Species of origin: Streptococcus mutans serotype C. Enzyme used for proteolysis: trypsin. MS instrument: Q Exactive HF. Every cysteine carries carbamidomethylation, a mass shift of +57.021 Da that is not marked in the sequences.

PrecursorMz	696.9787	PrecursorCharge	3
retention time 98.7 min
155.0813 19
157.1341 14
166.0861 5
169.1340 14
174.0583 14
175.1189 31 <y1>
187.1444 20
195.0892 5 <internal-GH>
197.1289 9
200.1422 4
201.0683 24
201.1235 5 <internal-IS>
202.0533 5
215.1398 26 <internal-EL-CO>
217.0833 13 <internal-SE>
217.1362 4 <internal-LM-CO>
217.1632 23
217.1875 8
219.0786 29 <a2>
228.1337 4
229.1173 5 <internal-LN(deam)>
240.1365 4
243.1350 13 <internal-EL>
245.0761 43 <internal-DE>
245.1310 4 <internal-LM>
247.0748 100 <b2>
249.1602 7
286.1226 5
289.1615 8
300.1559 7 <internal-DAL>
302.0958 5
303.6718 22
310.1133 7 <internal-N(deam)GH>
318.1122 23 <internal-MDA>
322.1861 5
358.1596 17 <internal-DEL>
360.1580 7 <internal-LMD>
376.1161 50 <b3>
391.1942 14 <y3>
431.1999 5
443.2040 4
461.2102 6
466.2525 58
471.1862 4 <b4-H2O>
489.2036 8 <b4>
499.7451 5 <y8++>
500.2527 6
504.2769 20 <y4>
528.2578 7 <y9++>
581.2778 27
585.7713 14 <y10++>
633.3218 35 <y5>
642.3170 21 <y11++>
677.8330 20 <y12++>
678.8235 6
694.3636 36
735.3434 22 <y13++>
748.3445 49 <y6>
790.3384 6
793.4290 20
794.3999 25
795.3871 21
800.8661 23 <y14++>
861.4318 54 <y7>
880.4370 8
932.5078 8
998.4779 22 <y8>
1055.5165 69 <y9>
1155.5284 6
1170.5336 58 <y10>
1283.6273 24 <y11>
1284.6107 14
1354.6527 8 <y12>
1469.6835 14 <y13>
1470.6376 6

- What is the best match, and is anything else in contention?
  MDELMDALN(deam)GHLDEISER, confident

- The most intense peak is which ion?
  Ion: b2. m/z: 247.0748. Corresponds to the first 2 residues (MD), charge 1+.

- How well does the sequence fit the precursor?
  The m/z should be 696.9786 in theory, so the error is +0.1 ppm.

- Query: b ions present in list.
  b2, b3 and b4.